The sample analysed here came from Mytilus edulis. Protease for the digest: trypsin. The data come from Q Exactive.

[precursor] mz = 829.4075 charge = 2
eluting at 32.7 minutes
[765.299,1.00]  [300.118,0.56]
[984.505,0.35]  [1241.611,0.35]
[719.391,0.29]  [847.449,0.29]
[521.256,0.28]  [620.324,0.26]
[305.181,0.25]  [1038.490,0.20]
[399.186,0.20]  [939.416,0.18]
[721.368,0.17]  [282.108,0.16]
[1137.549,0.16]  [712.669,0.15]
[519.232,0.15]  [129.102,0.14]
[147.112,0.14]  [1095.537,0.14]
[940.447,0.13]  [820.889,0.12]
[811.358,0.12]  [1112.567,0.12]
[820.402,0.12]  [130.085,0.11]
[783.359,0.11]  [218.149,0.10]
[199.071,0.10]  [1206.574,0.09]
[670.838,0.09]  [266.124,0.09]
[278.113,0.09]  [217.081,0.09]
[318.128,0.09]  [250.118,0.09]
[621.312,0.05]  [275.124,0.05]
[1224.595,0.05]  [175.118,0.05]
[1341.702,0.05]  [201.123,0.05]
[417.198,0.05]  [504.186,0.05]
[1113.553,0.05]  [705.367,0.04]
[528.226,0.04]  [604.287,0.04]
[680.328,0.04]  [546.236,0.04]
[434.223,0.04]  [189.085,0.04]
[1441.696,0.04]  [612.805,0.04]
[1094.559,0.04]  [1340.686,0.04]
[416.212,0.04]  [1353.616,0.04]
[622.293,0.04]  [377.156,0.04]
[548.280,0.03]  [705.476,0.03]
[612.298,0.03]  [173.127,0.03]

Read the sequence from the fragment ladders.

Converting the precursor at m/z 829.4075 (2+) to neutral mass gives 1656.800 Da.

y-ion ladder, read starting at the C-terminus, from H2O plus a proton (19.018):
y1 147.112: +128.094 = K
y2 218.149: +71.037 = A
y3 305.181: +87.032 = S
y4 434.223: +129.042 = E
y5 521.256: +87.033 = S
y6 620.324: +99.068 = V
y7 719.391: +99.067 = V
y8 847.449: +128.058 = Q
y9 984.505: +137.056 = H
y10 1112.567: +128.062 = Q
y11 1241.611: +129.044 = E
y12 1340.686: +99.075 = V
From the last y ion to the intact peptide (MH+): 317.12 = a gap (could be M + W, in either order)

The b series goes from the N-terminus, and its starting value is a proton (1.007):
b2 217.081: +216.074 = a gap (could be D + T, or E + S, in either order)
b3 318.128: +101.047 = T
b4 417.198: +99.070 = V
b5 546.236: +129.038 = E
b7 811.358: +265.122 = a gap (could be H + Q, in either order)
b8 939.416: +128.058 = Q
b9 1038.490: +99.074 = V
b10 1137.549: +99.059 = V
b11 1224.595: +87.046 = S

So far the sequence reads {216.074}TVEQHQVVSESAK, with masses in place of the unread parts.

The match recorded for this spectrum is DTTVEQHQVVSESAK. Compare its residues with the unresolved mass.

Gap 216.074 -> DT (216.075)
The peptide's calculated mass is 1656.795 Da.

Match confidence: 99%
Matched peaks: 129.102 -> y(1)-H2O, 130.085 -> y(1)-NH3, 147.112 -> y(1), 189.085 -> a(2), 199.071 -> b(2)-H2O, 201.123 -> y(2)-NH3, 217.081 -> b(2), 218.149 -> y(2), 266.124 -> int. QH, 300.118 -> b(3)-H2O, 305.181 -> y(3), 318.128 -> b(3), 399.186 -> b(4)-H2O, 416.212 -> y(4)-H2O, 417.198 -> b(4), 434.223 -> y(4), 521.256 -> y(5), 528.226 -> b(5)-H2O, 546.236 -> b(5), 548.280 -> y(10)-NH3²⁺, 604.287 -> b(11)-NH3²⁺, 612.298 -> y(11)-H2O²⁺, 612.805 -> y(11)-H2O²⁺ 13C, 620.324 -> y(6), 621.312 -> y(11)²⁺, 670.838 -> y(12)²⁺, 719.391 -> y(7), 721.368 -> y(13)²⁺, 783.359 -> a(7), 811.358 -> b(7), 820.402 -> precursor-H2O²⁺, 820.889 -> precursor-NH3²⁺, 847.449 -> y(8), 939.416 -> b(8), 984.505 -> y(9), 1038.490 -> b(9), 1094.559 -> y(10)-H2O, 1095.537 -> y(10)-NH3, 1112.567 -> y(10), 1137.549 -> b(10), 1206.574 -> b(11)-H2O, 1224.595 -> b(11), 1241.611 -> y(11), 1340.686 -> y(12), 1353.616 -> b(12)